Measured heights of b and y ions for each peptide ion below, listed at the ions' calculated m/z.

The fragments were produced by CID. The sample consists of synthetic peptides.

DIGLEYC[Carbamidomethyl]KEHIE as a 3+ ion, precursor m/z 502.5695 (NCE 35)
x=148.060 y=0.01 "y(1)"
x=229.118 y=0.10 "b(2)"
x=261.145 y=0.01 "y(2)"
x=264.127 y=0.01 "y(4)^2+"
x=286.140 y=0.01 "b(3)"
x=328.174 y=0.01 "y(5)^2+"
x=398.203 y=0.01 "y(3)"
x=399.224 y=0.01 "b(4)"
x=408.189 y=0.01 "y(6)^2+"
x=489.721 y=0.01 "y(7)^2+"
x=490.231 y=0.02 "b(8)^2+"
x=527.246 y=0.01 "y(4)"
x=528.266 y=0.01 "b(5)"
x=554.242 y=0.04 "y(8)^2+"
x=554.753 y=0.02 "b(9)^2+"
x=610.784 y=0.05 "y(9)^2+"
x=623.282 y=0.01 "b(10)^2+"
x=639.295 y=1.00 "y(10)^2+"
x=655.341 y=0.01 "y(5)"
x=679.824 y=0.01 "b(11)^2+"
x=691.330 y=0.01 "b(6)"
x=695.837 y=0.01 "y(11)^2+"
x=815.372 y=0.01 "y(6)"
x=978.435 y=0.01 "y(7)"
x=979.455 y=0.01 "b(8)"
x=1108.498 y=0.01 "b(9)"

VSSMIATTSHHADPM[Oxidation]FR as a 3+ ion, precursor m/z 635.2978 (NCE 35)
x=187.108 y=0.02 "b(2)"
x=235.115 y=0.01 "y(3)^2+"
x=274.140 y=0.02 "b(3)"
x=283.641 y=0.02 "y(4)^2+"
x=322.187 y=0.01 "y(2)"
x=341.155 y=0.02 "y(5)^2+"
x=405.180 y=0.05 "b(4)"
x=445.203 y=0.06 "y(7)^2+"
x=469.223 y=0.01 "y(3)"
x=508.247 y=0.02 "b(10)^2+"
x=513.732 y=0.07 "y(8)^2+"
x=518.264 y=0.09 "b(5)"
x=557.248 y=0.03 "y(9)^2+"
x=566.276 y=0.38 "y(4)"
x=576.777 y=0.09 "b(11)^2+"
x=589.301 y=0.03 "b(6)"
x=607.772 y=0.33 "y(10)^2+"
x=612.296 y=0.05 "b(12)^2+"
x=658.296 y=0.27 "y(11)^2+"
x=669.809 y=0.30 "b(13)^2+"
x=681.302 y=0.05 "y(5)"
x=690.349 y=0.03 "b(7)"
x=693.815 y=0.52 "y(12)^2+"
x=718.335 y=0.04 "b(14)^2+"
x=750.357 y=0.72 "y(13)^2+"
x=752.340 y=0.05 "y(6)"
x=791.853 y=0.02 "b(15)^2+"
x=815.877 y=0.25 "y(14)^2+"
x=859.393 y=1.00 "y(15)^2+"
x=865.387 y=0.02 "b(16)^2+"
x=878.429 y=0.01 "b(9)"
x=889.398 y=0.04 "y(7)"
x=902.909 y=0.42 "y(16)^2+"
x=1015.488 y=0.01 "b(10)"
x=1026.457 y=0.01 "y(8)"
x=1113.489 y=0.01 "y(9)"
x=1152.547 y=0.02 "b(11)"
x=1214.537 y=0.01 "y(10)"
x=1223.584 y=0.01 "b(12)"
x=1338.611 y=0.01 "b(13)"
x=1386.622 y=0.01 "y(12)"

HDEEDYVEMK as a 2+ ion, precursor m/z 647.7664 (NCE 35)
x=253.093 y=0.38 "b(2)"
x=278.153 y=0.52 "y(2)"
x=335.167 y=0.02 "y(5)^2+"
x=382.136 y=0.08 "b(3)"
x=392.681 y=0.03 "y(6)^2+"
x=395.138 y=0.01 "b(6)^2+"
x=407.196 y=0.12 "y(3)"
x=444.672 y=0.07 "b(7)^2+"
x=457.202 y=0.01 "y(7)^2+"
x=506.264 y=0.10 "y(4)"
x=509.193 y=0.03 "b(8)^2+"
x=511.178 y=0.12 "b(4)"
x=574.714 y=0.05 "b(9)^2+"
x=579.237 y=0.02 "y(9)^2+"
x=626.205 y=0.88 "b(5)"
x=669.328 y=0.57 "y(5)"
x=784.355 y=0.17 "y(6)"
x=789.269 y=0.29 "b(6)"
x=888.337 y=0.40 "b(7)"
x=913.397 y=0.26 "y(7)"
x=1017.380 y=1.00 "b(8)"
x=1042.440 y=0.76 "y(8)"
x=1148.420 y=0.28 "b(9)"
x=1157.467 y=0.67 "y(9)"

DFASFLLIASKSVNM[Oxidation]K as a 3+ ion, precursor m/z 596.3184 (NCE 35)
x=254.133 y=0.01 "y(4)^2+"
x=263.103 y=0.16 "b(2)"
x=294.148 y=0.01 "y(2)"
x=297.649 y=0.01 "y(5)^2+"
x=334.140 y=0.05 "b(3)"
x=361.697 y=0.01 "y(6)^2+"
x=405.213 y=0.03 "y(7)^2+"
x=408.191 y=0.03 "y(3)"
x=421.172 y=0.03 "b(4)"
x=440.731 y=0.03 "y(8)^2+"
x=497.273 y=0.04 "y(9)^2+"
x=507.260 y=0.07 "y(4)"
x=553.816 y=0.06 "y(10)^2+"
x=568.240 y=0.16 "b(5)"
x=610.358 y=0.08 "y(11)^2+"
x=640.848 y=0.01 "b(12)^2+"
x=681.324 y=0.03 "b(6)"
x=683.892 y=0.17 "y(12)^2+"
x=690.382 y=0.01 "b(13)^2+"
x=722.387 y=0.01 "y(6)"
x=727.408 y=0.58 "y(13)^2+"
x=747.404 y=0.02 "b(14)^2+"
x=762.926 y=1.00 "y(14)^2+"
x=794.408 y=0.03 "b(7)"
x=809.419 y=0.01 "y(7)"
x=820.921 y=0.01 "b(15)^2+"
x=836.461 y=0.01 "y(15)^2+"
x=880.456 y=0.01 "y(8)"
x=907.492 y=0.01 "b(8)"
x=978.529 y=0.01 "b(9)"
x=993.540 y=0.01 "y(9)"
x=1065.562 y=0.01 "b(10)"
x=1106.624 y=0.01 "y(10)"
x=1193.656 y=0.01 "b(11)"
x=1379.757 y=0.01 "b(13)"

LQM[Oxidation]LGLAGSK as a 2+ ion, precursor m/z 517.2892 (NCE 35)
x=147.113 y=0.01 "y(1)"
x=234.145 y=0.03 "y(2)"
x=238.147 y=0.01 "y(5)^2+"
x=242.150 y=0.32 "b(2)"
x=266.658 y=0.01 "y(6)^2+"
x=291.166 y=0.09 "y(3)"
x=323.200 y=0.01 "y(7)^2+"
x=362.203 y=0.12 "y(4)"
x=389.185 y=0.12 "b(3)"
x=396.718 y=0.03 "y(8)^2+"
x=460.747 y=0.20 "y(9)^2+"
x=475.287 y=0.05 "y(5)"
x=502.269 y=0.08 "b(4)"
x=532.309 y=0.28 "y(6)"
x=559.291 y=0.02 "b(5)"
x=645.393 y=0.31 "y(7)"
x=672.375 y=0.04 "b(6)"
x=743.412 y=0.05 "b(7)"
x=792.428 y=1.00 "y(8)"
x=800.433 y=0.02 "b(8)"
x=887.466 y=0.02 "b(9)"
x=920.487 y=0.02 "y(9)"

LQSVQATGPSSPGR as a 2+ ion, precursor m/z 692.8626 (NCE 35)
x=232.140 y=0.01 "y(2)"
x=242.150 y=0.18 "b(2)"
x=329.169 y=0.55 "y(7)^2+"
x=329.182 y=0.55 "b(3)"
x=329.193 y=0.55 "y(3)"
x=379.693 y=0.01 "y(8)^2+"
x=415.212 y=0.01 "y(9)^2+"
x=416.225 y=0.20 "y(4)"
x=428.250 y=0.07 "b(4)"
x=503.257 y=0.03 "y(5)"
x=528.775 y=0.02 "y(11)^2+"
x=556.309 y=0.09 "b(5)"
x=600.310 y=0.58 "y(6)"
x=627.346 y=0.16 "b(6)"
x=636.321 y=0.04 "y(13)^2+"
x=657.331 y=1.00 "y(7)"
x=728.394 y=0.16 "b(7)"
x=758.379 y=0.71 "y(8)"
x=785.415 y=0.14 "b(8)"
x=829.416 y=0.60 "y(9)"
x=882.468 y=0.01 "b(9)"
x=957.475 y=0.70 "y(10)"
x=969.500 y=0.08 "b(10)"
x=1056.532 y=0.40 "b(11)"
x=1056.543 y=0.40 "y(11)"
x=1143.575 y=0.66 "y(12)"
x=1153.585 y=0.01 "b(12)"
x=1210.606 y=0.02 "b(13)"
x=1271.634 y=0.01 "y(13)"

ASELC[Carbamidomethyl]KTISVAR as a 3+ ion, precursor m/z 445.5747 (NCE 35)
x=159.076 y=0.05 "b(2)"
x=173.116 y=0.01 "y(3)^2+"
x=175.119 y=0.02 "y(1)"
x=216.632 y=0.06 "y(4)^2+"
x=246.156 y=0.07 "y(2)"
x=273.174 y=0.03 "y(5)^2+"
x=288.119 y=0.06 "b(3)"
x=323.698 y=0.02 "y(6)^2+"
x=345.168 y=0.16 "b(6)^2+"
x=345.224 y=0.16 "y(3)"
x=387.745 y=0.30 "y(7)^2+"
x=395.692 y=0.12 "b(7)^2+"
x=401.203 y=0.06 "b(4)"
x=432.257 y=1.00 "y(4)"
x=452.234 y=0.01 "b(8)^2+"
x=467.761 y=0.15 "y(8)^2+"
x=495.750 y=0.26 "b(9)^2+"
x=524.303 y=0.25 "y(9)^2+"
x=545.284 y=0.14 "b(10)^2+"
x=545.341 y=0.14 "y(5)"
x=561.234 y=0.04 "b(5)"
x=580.803 y=0.18 "b(11)^2+"
x=588.824 y=0.44 "y(10)^2+"
x=632.340 y=0.09 "y(11)^2+"
x=646.388 y=0.03 "y(6)"
x=689.329 y=0.04 "b(6)"
x=774.483 y=0.01 "y(7)"
x=790.376 y=0.07 "b(7)"
x=903.460 y=0.03 "b(8)"
x=934.514 y=0.01 "y(8)"

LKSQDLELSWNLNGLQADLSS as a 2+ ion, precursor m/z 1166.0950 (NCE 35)
x=329.218 y=0.01 "b(3)"
x=421.193 y=0.01 "y(4)"
x=457.277 y=0.03 "b(4)"
x=492.230 y=0.04 "y(5)"
x=572.304 y=0.14 "b(5)"
x=620.289 y=0.18 "y(6)"
x=685.388 y=0.27 "b(6)"
x=714.380 y=0.02 "b(12)^2+"
x=733.373 y=0.06 "y(7)"
x=771.402 y=0.02 "b(13)^2+"
x=790.394 y=0.12 "y(8)"
x=814.430 y=0.45 "b(7)"
x=856.454 y=0.03 "b(15)^2+"
x=904.437 y=0.29 "y(9)"
x=920.484 y=0.10 "b(16)^2+"
x=927.515 y=1.00 "b(8)"
x=956.002 y=0.07 "b(17)^2+"
x=1013.516 y=0.64 "b(18)^2+"
x=1014.547 y=0.84 "b(9)"
x=1017.521 y=0.26 "y(10)"
x=1070.058 y=0.16 "b(19)^2+"
x=1109.553 y=0.03 "y(20)^2+"
x=1113.574 y=0.43 "b(20)^2+"
x=1131.564 y=0.40 "y(11)"
x=1200.626 y=0.67 "b(10)"
x=1314.669 y=0.38 "b(11)"
x=1317.643 y=0.42 "y(12)"
x=1404.675 y=0.53 "y(13)"
x=1427.753 y=0.57 "b(12)"
x=1517.759 y=0.27 "y(14)"
x=1541.796 y=0.43 "b(13)"
x=1598.817 y=0.10 "b(14)"
x=1646.802 y=0.11 "y(15)"
x=1711.901 y=0.40 "b(15)"
x=1759.886 y=0.05 "y(16)"
x=1839.960 y=0.18 "b(16)"
x=1874.913 y=0.02 "y(17)"
x=1910.997 y=0.04 "b(17)"